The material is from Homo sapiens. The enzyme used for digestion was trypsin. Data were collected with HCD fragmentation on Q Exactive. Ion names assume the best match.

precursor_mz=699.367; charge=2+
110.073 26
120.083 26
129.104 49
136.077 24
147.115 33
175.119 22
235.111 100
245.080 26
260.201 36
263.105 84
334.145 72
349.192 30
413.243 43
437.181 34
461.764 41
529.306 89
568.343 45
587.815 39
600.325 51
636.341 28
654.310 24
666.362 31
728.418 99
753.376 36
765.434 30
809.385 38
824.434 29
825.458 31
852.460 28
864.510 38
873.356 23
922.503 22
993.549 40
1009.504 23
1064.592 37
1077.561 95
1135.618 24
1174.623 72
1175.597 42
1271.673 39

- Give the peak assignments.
  110.073 (H immonium) | 120.083 (F immonium) | 129.104 (y1-H2O) | 147.115 (y1) | 235.111 (a2) | 260.201 (y2) | 263.105 (b2) | 334.145 (b3) | 529.306 (y5) | 666.362 (y6) | 765.434 (y7) | 864.510 (y8) | 993.549 (y9) | 1064.592 (y10) | 1135.618 (y11)

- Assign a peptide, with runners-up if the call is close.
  {"DFAAEVVHPGDLK": 0.99}
Probably mixed in: KPPGPPPGPPPPQVVQMYGR [z=3] - 654.310 (y5) | 728.418 (b8) | 1077.561 (y9) | 1174.623 (y10) | 1271.673 (y11)